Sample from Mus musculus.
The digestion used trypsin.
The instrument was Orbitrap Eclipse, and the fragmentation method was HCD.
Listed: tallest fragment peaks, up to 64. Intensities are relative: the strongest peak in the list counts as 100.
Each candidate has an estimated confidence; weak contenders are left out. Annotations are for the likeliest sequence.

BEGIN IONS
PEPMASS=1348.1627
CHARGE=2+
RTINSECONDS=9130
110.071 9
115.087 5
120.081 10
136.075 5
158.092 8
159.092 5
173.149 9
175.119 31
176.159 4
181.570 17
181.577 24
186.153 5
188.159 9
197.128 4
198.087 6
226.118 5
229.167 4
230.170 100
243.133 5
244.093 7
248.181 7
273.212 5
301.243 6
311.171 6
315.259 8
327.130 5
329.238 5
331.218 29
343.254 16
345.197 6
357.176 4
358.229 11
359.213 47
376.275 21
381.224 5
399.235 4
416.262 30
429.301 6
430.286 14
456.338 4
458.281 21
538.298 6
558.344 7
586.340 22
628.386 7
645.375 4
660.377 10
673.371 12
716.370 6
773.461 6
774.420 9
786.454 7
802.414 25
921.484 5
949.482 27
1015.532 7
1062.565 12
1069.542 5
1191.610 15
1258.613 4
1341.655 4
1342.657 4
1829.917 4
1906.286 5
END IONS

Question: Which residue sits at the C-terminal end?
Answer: Arginine (R).

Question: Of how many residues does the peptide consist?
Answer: The peptide has 20 residues.

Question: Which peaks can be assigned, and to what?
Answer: 175.12 is y1 +R, 416.26 is y3 +QI, 716.37 is y6 +AND, 1015.53 is y8 +IW, 1258.61 is y10 +NE, 359.21 is b1 +(tmt)-E, 458.28 is b2 +V, 586.34 is b3 +Q, 673.37 is b4 +S, 802.41 is b5 +E, 949.48 is b6 +F, 1062.57 is b7 +I, 1191.61 is b8 +E, 158.09 is y1-NH3, 399.24 is y3-NH3, 1341.66 is y11-CH4SO, 1829.92 is y15-CH4SO, 331.22 is a1, 430.29 is a2, 558.34 is a3, 645.38 is a4, 774.42 is a5, 921.48 is a6, 243.13 is int(IE), 244.09 is int(NE), 357.18 is int(NEI), 120.08 is F immonium, 159.09 is W immonium, 230.17 is tag ion, 1342.66 is y11-CH4SO isotope

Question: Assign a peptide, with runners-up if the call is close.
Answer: (tmt)-EVQSEFIEVM(ox)NEIWANDQIR, probability 0.99

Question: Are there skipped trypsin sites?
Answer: Zero.

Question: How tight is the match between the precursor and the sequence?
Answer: Calculated m/z: 1348.1654; error: -2.0 ppm.